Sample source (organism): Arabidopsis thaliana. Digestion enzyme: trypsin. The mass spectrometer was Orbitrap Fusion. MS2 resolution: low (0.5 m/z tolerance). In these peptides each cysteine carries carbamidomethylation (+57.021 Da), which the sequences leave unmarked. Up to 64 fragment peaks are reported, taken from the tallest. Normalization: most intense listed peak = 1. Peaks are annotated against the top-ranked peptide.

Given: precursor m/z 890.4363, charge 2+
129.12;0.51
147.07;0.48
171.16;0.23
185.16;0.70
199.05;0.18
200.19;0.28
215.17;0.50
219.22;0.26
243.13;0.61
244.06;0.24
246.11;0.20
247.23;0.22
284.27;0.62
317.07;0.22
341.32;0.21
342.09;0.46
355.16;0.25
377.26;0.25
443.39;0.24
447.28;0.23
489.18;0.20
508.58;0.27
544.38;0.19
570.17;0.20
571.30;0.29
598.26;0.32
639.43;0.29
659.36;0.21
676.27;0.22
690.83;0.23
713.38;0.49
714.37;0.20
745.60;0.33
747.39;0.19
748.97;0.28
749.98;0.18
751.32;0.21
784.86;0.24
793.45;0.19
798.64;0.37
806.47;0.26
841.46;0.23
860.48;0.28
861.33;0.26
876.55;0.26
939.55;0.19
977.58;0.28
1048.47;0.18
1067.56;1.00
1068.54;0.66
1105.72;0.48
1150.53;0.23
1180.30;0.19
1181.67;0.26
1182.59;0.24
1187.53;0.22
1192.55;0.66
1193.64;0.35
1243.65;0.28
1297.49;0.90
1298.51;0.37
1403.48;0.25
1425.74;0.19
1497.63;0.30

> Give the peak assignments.
129.12 [y1-H2O], 147.07 [y1], 185.16 [b2], 246.11 [y2], 284.27 [b3], 355.16 [b4], 377.26 [y3], 571.30 [b11++], 598.26 [b6], 639.43 [y5], 713.38 [b7], 714.37 [b7 isotope], 748.97 [y13++], 793.45 [b8-NH3], 798.64 [y14++], 841.46 [y7], 939.55 [b9], 1067.56 [y9], 1068.54 [y9 isotope], 1297.49 [y11], 1298.51 [y11 isotope], 1403.48 [b13], 1425.74 [y12]

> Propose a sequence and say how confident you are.
LAVAKDDPEMAFDMVK
Probability: 99%

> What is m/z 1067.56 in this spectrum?
The ion observed at m/z 1067.56 is y9. It represents the last 9 residues (PEMAFDMVK), charge 1+.

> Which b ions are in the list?
b2, b3, b4, b6, b7, b9, b11 and b13.

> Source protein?
Proteinaceous RNase P 1, chloroplastic/mitochondrial (PRORP1, Q66GI4), residues 185 to 200.